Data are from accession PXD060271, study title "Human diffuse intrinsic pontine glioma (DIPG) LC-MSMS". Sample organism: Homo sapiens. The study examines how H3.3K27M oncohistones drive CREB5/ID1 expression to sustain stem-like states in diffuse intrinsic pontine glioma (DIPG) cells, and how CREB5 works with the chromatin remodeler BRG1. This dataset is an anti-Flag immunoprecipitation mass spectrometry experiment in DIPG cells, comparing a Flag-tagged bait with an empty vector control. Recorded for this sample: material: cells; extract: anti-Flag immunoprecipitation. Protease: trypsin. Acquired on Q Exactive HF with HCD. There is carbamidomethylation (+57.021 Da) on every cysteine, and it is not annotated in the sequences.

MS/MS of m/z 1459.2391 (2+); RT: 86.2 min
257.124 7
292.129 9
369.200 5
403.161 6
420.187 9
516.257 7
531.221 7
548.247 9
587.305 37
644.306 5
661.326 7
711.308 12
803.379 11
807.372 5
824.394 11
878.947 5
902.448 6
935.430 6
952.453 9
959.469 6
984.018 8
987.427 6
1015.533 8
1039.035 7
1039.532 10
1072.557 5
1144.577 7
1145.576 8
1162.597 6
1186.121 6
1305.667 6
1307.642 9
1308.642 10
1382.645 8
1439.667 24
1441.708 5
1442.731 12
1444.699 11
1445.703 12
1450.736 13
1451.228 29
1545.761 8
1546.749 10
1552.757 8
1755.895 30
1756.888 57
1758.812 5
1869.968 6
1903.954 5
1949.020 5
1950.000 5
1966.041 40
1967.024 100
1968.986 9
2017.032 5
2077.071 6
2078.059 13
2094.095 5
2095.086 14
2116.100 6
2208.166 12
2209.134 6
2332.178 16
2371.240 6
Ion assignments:
369.20	y3
587.31	y5
803.38	y7
902.45	y8
1015.53	y9
1144.58	y10
1307.64	y11
1444.70	y12
1545.76	y13
1755.90	y15
1966.04	y17
2094.10	y18
292.13	b2
420.19	b3
548.25	b4
711.31	b5
824.39	b6
952.45	b7
1162.60	b9
2077.07	y18-NH3
1039.04	y18-NH3^2
403.16	b3-NH3
531.22	b4-NH3
807.37	b6-NH3
935.43	b7-NH3
1145.58	b9-NH3
1756.89	b14-NH3
878.95	b14-NH3^2
1450.74	p-NH3^2
257.12	int(QQ)
1039.53	y18-NH3^2 M+1
1308.64	y11 M+1
1445.70	y12 M+1
1451.23	p-NH3^2 M+1
2078.06	y18-NH3 M+1
Peptide candidates:
#1 YQQQYLQPLPLTHYELVTDAFGHR 0.99
Elemental formula: C135H197N35O38
Calculated monoisotopic mass: 2916.4559 Da
Precursor mass error: +2.7 ppm
Bonds covered: 16 of 23
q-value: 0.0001